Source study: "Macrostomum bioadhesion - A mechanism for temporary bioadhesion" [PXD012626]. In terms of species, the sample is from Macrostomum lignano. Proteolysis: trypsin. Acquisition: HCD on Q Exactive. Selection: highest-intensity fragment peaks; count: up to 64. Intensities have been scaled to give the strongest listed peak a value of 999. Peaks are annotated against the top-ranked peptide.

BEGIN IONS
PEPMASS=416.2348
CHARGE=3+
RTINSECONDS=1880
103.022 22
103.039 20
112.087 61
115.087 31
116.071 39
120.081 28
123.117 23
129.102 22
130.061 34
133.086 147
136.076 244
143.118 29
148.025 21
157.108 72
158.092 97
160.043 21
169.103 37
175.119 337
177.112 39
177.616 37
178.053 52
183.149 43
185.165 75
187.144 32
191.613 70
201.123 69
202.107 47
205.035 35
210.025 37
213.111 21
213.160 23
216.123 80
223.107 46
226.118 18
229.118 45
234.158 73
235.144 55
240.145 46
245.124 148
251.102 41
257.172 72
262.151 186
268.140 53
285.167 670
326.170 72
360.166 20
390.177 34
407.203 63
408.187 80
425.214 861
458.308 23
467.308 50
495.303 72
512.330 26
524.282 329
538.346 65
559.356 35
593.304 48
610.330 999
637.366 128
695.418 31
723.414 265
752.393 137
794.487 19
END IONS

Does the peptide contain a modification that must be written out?
None to report.

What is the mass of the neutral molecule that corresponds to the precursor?
Taking the proton mass 1.00728 off the m/z and then multiplying by 3 gives 1245.683 Da.

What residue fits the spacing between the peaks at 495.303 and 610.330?
The gap equals 115.027 and corresponds to aspartate (D), which has a residue mass of 115.027.

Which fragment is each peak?
610.330 (b5); 425.214 (y3); 285.167 (b2); 175.119 (y1); 524.282 (y4); 723.414 (b6); 136.076 (immonium Y); 262.151 (y2); 245.124 (y2-NH3); 752.393 (y6); 637.366 (y5); 158.092 (y1-NH3); 408.187 (y3-NH3); 185.165 (LV-CO internal); 495.303 (b4); 257.172 (a2); 157.108 (y1-H2O); 326.170 (PLD internal); 191.613 (b3^2); 201.123 (LD-CO internal); 407.203 (y3-H2O); 112.087 (immonium R-NH3); 268.140 (b2-NH3); 467.308 (a4); 593.304 (b5-NH3); 223.107 (YS-CO internal); 229.118 (LD internal); 251.102 (YS internal); 695.418 (a6); 213.160 (LV internal); 213.111 (y3^2); 226.118 (QP internal)

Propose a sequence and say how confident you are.
RQPLDLVYSR - 99%

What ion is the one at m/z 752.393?
m/z 752.393 = y6; the last 6 residues (DLVYSR), charge 1+.

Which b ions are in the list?
b2, b3, b4, b5 and b6.

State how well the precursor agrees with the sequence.
Compared with the calculated m/z (416.2349), the error amounts to -0.3 ppm.

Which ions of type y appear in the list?
y1, y2, y3, y4, y5 and y6.